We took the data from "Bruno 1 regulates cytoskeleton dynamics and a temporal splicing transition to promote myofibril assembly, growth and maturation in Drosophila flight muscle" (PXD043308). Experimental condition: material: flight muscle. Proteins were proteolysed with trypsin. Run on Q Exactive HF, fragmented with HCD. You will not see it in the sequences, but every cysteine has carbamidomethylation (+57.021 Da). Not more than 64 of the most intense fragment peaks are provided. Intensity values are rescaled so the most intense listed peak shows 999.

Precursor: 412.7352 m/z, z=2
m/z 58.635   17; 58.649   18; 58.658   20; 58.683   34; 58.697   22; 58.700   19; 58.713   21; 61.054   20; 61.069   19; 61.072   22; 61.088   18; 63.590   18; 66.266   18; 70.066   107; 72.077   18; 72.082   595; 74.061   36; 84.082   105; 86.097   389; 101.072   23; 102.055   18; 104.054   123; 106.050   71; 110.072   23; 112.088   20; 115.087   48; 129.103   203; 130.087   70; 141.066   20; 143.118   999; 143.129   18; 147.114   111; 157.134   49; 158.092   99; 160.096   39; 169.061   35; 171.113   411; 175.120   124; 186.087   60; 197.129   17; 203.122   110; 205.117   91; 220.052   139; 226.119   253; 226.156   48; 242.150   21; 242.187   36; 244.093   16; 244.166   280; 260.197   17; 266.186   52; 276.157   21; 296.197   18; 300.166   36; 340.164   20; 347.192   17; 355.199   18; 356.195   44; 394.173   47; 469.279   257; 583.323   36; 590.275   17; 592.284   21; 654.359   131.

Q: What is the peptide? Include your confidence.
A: AVANPQPK
Match probability: 0.95

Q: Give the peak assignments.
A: 147.114: y1, 244.166: y2, 469.279: y4, 583.323: y5, 654.359: y6, 171.113: b2, 242.150: b3, 356.195: b4, 129.103: y1-H2O, 130.087: y1-NH3, 226.156: y2-H2O, 355.199: y3-NH3, 143.118: a2, 158.092: int(AN-CO), 186.087: int(AN), 226.119: int(PQ), 340.164: int(NPQ), 70.066: imm(P), 72.082: imm(V), 84.082: imm(K-NH3), 101.072: imm(Q)

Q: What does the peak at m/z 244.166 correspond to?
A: For m/z 244.166, the assignment is y2: the last 2 residues (PK), charge 1+.